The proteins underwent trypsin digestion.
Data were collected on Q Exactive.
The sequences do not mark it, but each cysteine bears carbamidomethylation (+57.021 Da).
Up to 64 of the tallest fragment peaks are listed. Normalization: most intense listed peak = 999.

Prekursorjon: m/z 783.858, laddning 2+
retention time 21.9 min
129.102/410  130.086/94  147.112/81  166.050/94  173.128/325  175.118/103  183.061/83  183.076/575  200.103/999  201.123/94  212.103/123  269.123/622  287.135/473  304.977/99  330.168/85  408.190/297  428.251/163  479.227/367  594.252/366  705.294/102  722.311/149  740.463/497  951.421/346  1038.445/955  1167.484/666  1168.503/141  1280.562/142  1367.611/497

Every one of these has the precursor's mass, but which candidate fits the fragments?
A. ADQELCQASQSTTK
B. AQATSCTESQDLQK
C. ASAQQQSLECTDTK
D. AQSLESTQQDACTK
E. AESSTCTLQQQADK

Candidate D. Per candidate, the matched b and y ions number 1 for A, 3 for B, 1 for C, 12 for D and 1 for E.

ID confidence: very strong
Fragment annotation:
147.112: y1
408.190: y3
479.227: y4
594.252: y5
722.311: y6
951.421: y8
1038.445: y9
1167.484: y10
1280.562: y11
1367.611: y12
200.103: b2
287.135: b3
129.102: y1-H2O
130.086: y1-NH3
705.294: y6-NH3
183.076: b2-NH3
269.123: b3-H2O
173.128: internal SL-CO
201.123: internal SL